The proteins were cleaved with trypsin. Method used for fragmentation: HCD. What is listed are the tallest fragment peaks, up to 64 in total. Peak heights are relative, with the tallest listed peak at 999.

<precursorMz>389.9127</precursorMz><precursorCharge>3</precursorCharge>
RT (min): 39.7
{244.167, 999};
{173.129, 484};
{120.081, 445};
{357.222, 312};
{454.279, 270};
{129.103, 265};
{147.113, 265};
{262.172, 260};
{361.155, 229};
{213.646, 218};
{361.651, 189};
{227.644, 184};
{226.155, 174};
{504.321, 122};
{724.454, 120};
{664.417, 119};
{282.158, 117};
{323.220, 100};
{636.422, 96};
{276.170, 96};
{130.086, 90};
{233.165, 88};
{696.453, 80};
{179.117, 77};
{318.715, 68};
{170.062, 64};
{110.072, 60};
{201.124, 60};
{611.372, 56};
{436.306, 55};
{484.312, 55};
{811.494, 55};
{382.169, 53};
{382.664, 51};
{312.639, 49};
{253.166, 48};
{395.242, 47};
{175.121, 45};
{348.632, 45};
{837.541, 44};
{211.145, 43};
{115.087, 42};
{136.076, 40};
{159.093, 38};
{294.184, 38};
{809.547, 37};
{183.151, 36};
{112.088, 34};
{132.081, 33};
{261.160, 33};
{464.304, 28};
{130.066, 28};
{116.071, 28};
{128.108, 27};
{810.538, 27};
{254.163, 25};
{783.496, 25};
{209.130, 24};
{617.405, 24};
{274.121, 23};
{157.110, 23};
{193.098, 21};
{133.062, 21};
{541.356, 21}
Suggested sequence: SLRPPLFLPK
Confidence: very high
Modified residues: none
Formula: C57H94N14O12
Calculated monoisotopic mass: 1166.7176 Da
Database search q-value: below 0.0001
Order taken from the database: S1-L2
Fragment assignments:
{244.167, 999} y2;
{173.129, 484} a2;
{120.081, 445} imm(F);
{357.222, 312} b3;
{454.279, 270} b4;
{129.103, 265} y1-H2O;
{147.113, 265} y1;
{262.172, 260} unknown;
{361.155, 229} unknown;
{213.646, 218} unknown;
{361.651, 189} unknown;
{227.644, 184} b4^2+;
{226.155, 174} y2-H2O;
{504.321, 122} y4;
{724.454, 120} unknown;
{664.417, 119} b6;
{282.158, 117} unknown;
{323.220, 100} unknown;
{636.422, 96} a6;
{276.170, 96} b5^2+;
{130.086, 90} y1-NH3;
{233.165, 88} internal LF-CO;
{696.453, 80} unknown;
{179.117, 77} b3^2+;
{318.715, 68} unknown;
{170.062, 64} unknown;
{110.072, 60} unknown;
{201.124, 60} b2;
{611.372, 56} unknown;
{436.306, 55} unknown;
{484.312, 55} y8^2+;
{811.494, 55} b7;
{382.169, 53} unknown;
{382.664, 51} unknown;
{312.639, 49} unknown;
{253.166, 48} unknown;
{395.242, 47} unknown;
{175.121, 45} unknown;
{348.632, 45} unknown;
{837.541, 44} unknown;
{211.145, 43} internal PL;
{115.087, 42} unknown;
{136.076, 40} unknown;
{159.093, 38} unknown;
{294.184, 38} unknown;
{809.547, 37} unknown;
{183.151, 36} internal PL-CO;
{112.088, 34} imm(R-NH3);
{132.081, 33} unknown;
{261.160, 33} internal LF;
{464.304, 28} unknown;
{130.066, 28} unknown;
{116.071, 28} unknown;
{128.108, 27} unknown;
{810.538, 27} unknown;
{254.163, 25} internal RP;
{783.496, 25} a7;
{209.130, 24} unknown;
{617.405, 24} y5;
{274.121, 23} unknown;
{157.110, 23} unknown;
{193.098, 21} unknown;
{133.062, 21} unknown;
{541.356, 21} unknown